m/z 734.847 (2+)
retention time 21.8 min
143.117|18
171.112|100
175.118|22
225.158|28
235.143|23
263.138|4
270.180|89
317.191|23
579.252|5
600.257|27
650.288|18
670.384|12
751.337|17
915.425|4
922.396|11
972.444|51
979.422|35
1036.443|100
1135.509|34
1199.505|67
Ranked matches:
1. VAVYGGGNTAM[Oxidation]DAAR, probability 0.99
Modifications: oxidation on M11 | Molecular formula: C60H97N19O22S | Explained intensity: 94% | Cleavages seen: 10 of 14 | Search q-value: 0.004 | Stretches of unproven order: V1-A2, G7-N8, M11-D12
Assignments: a2 (143.12), b2 (171.11), y1 (175.12), internal-VY-CO (235.14), internal-VY (263.14), b3 (270.18), y3 (317.19), y5 (579.25), y12(2+) (600.26), y6 (650.29), y7 (751.34), y10-CH4SO (915.43), y9 (922.40), y11-CH4SO (972.44), y10 (979.42), y11 (1036.44), y12-CH4SO (1135.51), y12 (1199.51)

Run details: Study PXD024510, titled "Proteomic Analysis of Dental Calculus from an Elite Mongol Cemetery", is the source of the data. Shotgun palaeoproteomics of ancient human dental calculus from Mongol-era elite individuals in permafrost burials was used to detect dietary proteins, especially milk proteins from yak, horse, cattle and sheep/goat. Calculus from 11 adult individuals was analysed, one run per individual, with no experimental groups. Dental calculus demineralised and proteins extracted by SP3 modified for calculus, trypsin digestion; nanoLC on C18 HSS T3 column, Q Exactive or Q Exactive HF, data-dependent top-12 HCD. Experimental condition: organism: Homo sapiens; material: dental calculus (archaeological); extract: SP3 protein extraction, trypsin digest. The sample was digested using trypsin.